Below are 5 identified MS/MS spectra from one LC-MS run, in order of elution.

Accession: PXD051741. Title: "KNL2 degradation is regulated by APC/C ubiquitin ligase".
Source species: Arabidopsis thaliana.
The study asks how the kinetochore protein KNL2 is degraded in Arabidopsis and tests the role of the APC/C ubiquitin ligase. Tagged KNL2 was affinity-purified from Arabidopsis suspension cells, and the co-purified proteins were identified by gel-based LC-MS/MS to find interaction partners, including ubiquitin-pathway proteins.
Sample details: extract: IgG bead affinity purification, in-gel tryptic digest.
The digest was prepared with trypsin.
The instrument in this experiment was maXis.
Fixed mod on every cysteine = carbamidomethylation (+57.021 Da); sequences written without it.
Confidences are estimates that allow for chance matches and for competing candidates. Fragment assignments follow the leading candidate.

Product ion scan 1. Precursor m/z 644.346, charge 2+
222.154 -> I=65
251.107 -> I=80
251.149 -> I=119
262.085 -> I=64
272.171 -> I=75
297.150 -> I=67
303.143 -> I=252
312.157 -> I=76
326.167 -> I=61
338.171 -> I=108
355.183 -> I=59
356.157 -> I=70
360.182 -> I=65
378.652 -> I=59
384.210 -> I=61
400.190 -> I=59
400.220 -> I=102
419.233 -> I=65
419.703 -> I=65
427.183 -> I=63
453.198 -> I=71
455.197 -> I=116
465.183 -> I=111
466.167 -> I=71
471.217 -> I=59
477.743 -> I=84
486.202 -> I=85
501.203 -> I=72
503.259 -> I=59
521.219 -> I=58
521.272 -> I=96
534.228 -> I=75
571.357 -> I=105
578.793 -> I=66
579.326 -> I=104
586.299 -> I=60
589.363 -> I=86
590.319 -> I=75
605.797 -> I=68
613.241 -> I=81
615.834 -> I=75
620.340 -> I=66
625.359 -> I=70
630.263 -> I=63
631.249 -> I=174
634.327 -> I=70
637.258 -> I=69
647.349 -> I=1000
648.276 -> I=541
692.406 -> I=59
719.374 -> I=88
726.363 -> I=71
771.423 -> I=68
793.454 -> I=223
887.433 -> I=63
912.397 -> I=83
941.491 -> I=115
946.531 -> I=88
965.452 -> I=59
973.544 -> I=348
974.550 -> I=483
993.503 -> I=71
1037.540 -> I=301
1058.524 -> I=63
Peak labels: y5 (579.326), y6 +I (692.406), y7 +T (793.454), y9 +PM[Oxidation] (1037.540), b2 +IH (251.149), b6++ (355.183), y9-CH4SO (973.544), y10-H2O++ (578.793)
First choice: IHPM[Oxidation]TIIAGYR, fairly confident, 90%
Modifications: oxidation on M4
Molecular formula: C58H94N16O15S
Calculated monoisotopic mass: 1286.6805 Da
Bond coverage: 4 of 10

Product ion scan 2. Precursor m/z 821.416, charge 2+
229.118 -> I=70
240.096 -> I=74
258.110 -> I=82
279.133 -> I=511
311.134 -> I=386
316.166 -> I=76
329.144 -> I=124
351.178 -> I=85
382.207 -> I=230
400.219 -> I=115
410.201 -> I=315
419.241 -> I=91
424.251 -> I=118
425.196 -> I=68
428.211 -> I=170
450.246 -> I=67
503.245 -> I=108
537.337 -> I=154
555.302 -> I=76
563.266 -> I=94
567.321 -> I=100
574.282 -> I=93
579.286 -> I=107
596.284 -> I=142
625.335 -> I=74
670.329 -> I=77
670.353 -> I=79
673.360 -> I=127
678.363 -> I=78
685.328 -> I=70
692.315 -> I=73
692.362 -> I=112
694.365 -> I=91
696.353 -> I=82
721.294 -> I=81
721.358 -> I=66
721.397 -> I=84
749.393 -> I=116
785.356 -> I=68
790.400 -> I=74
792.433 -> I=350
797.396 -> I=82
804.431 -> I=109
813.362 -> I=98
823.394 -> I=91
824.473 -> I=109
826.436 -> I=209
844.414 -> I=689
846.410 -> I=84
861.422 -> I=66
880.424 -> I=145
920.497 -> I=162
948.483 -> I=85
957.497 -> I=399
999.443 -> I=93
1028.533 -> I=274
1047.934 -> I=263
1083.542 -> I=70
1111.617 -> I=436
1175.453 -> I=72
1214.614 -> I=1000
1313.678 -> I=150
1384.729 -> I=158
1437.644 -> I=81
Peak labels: y5 (503.245), y6 +A (574.282), y9 +GNV (844.414), y10 +L (957.497), y11 +A (1028.533), y12 +W (1214.614), y13 +V (1313.678), y14 +A (1384.729), b2 +EQ (258.110), b3 +A (329.144), b4 +V (428.211), b6 +WA (685.328), b2-H2O (240.096), b3-H2O (311.134), b4-H2O (410.201), b5-H2O (596.284), a4 (400.219)
First choice: EQAVWALGNVAGDSPK, confident, 99%
Modifications: none
Molecular formula: C72H112N20O24
Calculated monoisotopic mass: 1640.8158 Da
Bond coverage: 8 of 15

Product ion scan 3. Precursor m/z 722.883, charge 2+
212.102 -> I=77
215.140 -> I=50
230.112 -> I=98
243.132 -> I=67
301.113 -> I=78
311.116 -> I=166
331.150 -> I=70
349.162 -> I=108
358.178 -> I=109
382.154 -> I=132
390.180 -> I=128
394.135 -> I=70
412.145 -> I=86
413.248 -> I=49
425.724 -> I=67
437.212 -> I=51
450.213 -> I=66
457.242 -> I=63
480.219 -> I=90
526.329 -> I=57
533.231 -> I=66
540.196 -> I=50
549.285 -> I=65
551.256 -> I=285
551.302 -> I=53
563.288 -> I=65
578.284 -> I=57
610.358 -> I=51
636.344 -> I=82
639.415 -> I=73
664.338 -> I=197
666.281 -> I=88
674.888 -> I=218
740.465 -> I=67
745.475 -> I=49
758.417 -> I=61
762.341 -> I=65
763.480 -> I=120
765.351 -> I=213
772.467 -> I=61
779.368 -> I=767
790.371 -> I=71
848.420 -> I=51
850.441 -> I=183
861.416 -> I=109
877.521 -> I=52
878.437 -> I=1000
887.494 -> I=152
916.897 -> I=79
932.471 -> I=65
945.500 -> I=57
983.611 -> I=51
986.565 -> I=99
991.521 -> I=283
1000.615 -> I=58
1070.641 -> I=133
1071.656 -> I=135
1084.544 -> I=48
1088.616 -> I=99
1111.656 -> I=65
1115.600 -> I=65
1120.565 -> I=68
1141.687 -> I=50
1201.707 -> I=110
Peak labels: y8 (772.467), y9 +D (887.494), y10 +V (986.565), y11 +E (1115.600)
First choice: DTLEVDAALIATGR, fairly confident, 90%
Modifications: none
Molecular formula: C61H105N17O23
Calculated monoisotopic mass: 1443.7569 Da
Bond coverage: 4 of 13

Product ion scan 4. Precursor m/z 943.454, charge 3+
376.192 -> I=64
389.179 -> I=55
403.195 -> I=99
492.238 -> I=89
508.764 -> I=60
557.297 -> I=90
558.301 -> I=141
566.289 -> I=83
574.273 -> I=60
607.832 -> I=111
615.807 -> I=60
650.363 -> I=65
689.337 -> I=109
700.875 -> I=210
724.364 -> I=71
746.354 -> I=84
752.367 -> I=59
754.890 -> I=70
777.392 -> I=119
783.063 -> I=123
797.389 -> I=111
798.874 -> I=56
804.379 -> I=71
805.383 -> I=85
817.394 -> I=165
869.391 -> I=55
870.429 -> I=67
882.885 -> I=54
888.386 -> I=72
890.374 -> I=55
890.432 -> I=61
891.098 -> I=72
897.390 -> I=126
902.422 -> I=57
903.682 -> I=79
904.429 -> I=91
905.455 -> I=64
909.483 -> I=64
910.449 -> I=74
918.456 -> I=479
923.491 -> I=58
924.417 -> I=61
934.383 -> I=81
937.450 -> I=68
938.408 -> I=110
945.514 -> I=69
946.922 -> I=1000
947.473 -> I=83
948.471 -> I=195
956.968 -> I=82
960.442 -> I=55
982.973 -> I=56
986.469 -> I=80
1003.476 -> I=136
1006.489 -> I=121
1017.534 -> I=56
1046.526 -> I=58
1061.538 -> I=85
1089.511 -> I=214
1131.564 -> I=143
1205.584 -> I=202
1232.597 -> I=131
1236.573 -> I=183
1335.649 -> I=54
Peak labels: y6 (689.337), y8 +GA (817.394), y9 +S (904.429), y11 +GQ (1089.511), y12 +F (1236.573), y13 +V (1335.649), y15++ +NF (798.874), y18++ +RPD (982.973), y22++ (1205.584), b11 (1232.597), b15++ (870.429), b18++ +GQS (1006.489), b16-NH3++ (890.432), parent-H2O+++ (937.450)
First choice: TGPYGQIFRPDNFVFGQSGAGNNWAK, fairly confident, 90%
Modifications: none
Molecular formula: C129H182N36O37
Calculated monoisotopic mass: 2827.3467 Da
Bond coverage: 9 of 25

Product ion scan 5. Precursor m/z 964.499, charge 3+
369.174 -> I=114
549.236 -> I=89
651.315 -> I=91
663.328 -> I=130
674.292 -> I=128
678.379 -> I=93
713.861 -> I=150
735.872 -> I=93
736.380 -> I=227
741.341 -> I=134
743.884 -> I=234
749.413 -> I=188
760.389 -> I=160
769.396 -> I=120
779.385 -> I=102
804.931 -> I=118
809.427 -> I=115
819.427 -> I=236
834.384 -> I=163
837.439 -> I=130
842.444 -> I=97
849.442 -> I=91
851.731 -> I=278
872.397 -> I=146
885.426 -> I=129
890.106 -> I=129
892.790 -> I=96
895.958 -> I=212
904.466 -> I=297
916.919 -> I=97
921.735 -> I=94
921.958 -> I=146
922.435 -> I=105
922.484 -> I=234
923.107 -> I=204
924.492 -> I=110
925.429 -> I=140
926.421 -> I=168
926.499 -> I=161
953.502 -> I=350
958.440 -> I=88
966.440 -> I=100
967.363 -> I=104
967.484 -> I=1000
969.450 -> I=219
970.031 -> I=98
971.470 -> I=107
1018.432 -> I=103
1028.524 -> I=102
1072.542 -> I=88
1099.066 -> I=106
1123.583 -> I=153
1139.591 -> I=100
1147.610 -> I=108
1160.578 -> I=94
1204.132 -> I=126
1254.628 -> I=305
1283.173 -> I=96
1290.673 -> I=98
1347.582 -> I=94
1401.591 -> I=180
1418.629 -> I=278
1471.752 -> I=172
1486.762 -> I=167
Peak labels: y6 (678.379), y7 +A (749.413), y9 +MS (967.484), y12 +STV (1254.628), b8 (924.492), b10 +AQ (1123.583), b15++ (819.427), b19++ (1028.524), b7-NH3 (760.389), b17-H2O++ (904.466)
First choice: LHLTNPTFAQTNSLVSTVMSASTTTLR, fairly confident, 90%
Modifications: none
Molecular formula: C124H207N35O42S
Calculated monoisotopic mass: 2890.4859 Da
Bond coverage: 7 of 26